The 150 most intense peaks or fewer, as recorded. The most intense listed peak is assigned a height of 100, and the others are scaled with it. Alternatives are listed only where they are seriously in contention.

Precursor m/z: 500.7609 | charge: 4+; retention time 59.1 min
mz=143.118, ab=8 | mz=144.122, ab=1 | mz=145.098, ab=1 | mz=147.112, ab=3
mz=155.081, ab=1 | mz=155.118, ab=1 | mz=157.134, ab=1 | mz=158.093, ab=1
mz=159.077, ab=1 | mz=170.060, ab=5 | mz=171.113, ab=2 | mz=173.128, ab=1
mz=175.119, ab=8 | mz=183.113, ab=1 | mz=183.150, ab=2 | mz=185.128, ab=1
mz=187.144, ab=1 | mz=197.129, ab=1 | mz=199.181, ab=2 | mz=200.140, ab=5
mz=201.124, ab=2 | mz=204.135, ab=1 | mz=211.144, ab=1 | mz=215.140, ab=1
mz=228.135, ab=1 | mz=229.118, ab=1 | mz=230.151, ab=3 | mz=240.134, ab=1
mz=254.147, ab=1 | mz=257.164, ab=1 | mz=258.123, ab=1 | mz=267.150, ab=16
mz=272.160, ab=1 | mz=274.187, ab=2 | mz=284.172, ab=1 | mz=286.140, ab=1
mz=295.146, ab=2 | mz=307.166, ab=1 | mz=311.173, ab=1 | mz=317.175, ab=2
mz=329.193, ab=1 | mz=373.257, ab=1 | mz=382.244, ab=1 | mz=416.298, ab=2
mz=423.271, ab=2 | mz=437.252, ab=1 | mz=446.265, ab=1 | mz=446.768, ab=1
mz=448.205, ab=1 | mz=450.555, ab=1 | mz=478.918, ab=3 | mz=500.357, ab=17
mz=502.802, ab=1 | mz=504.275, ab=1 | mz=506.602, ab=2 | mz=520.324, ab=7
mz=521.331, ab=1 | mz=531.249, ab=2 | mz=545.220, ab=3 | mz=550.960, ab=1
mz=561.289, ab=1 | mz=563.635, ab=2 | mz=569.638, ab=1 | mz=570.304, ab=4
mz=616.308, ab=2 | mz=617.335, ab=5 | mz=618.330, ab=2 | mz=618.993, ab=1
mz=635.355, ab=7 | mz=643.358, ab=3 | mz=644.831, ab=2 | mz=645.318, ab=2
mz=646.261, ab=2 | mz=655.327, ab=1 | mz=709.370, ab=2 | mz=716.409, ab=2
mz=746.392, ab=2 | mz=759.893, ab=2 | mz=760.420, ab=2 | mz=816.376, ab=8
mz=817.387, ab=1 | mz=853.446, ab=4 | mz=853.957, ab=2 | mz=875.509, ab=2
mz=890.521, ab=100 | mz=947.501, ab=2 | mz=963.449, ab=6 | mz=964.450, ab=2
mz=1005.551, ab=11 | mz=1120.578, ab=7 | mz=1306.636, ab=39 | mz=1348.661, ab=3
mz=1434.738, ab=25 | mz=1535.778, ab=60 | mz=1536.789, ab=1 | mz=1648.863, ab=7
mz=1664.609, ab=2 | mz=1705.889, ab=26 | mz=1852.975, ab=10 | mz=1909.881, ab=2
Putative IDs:
* FFGLTKE[Carbamidomethyl]DDVRDFVVR: 0.60
* FFGLTK[Carbamidomethyl]EDDVRDFVVR: 0.20
* FFGLTKED[Carbamidomethyl]DVRDFVVR: 0.05
These differ only in where the modification sits.
Explained peaks (best match): 890.52: y7, 1535.78: y12, 1306.64: y10, 1705.89: y14, 1434.74: y11, 267.15: a2, 1005.55: y8, 1852.98: y15, 175.12: y1, 143.12: int. GL-CO, 520.32: y4, 1120.58: y9, 635.36: y5, 1648.86: y13, 617.34: y5-H2O, 853.45: y14 2+, 230.15: int. TK, 1348.66: b11-NH3, 545.22: int. KE[Carbamidomethyl]DD, 478.92: y11 3+, 171.11: int. GL, 295.15: b2, 644.83: y10-H2O 2+, 709.37: y11-NH3 2+, 618.33: y15 3+, 274.19: y2, 759.89: y12-NH3 2+, 645.32: y10-NH3 2+, 187.14: int. LT-CO, 1536.79: y12 isotope, 215.14: int. LT, 437.25: y7-NH3 2+, 373.26: y3, 272.16: int. GLT, 197.13: int. LT-H2O, 257.16: y2-NH3, 158.09: y1-NH3, 144.12: int. GL-CO isotope, 521.33: y4 isotope

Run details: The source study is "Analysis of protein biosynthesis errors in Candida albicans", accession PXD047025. The sample comes from Candida albicans. The sample: strain: T0; genotype: wild type; material: cells; medium: YPD; time: exponential phase (OD 1.0-1.5). The digestion used trypsin. Measured on Q Exactive.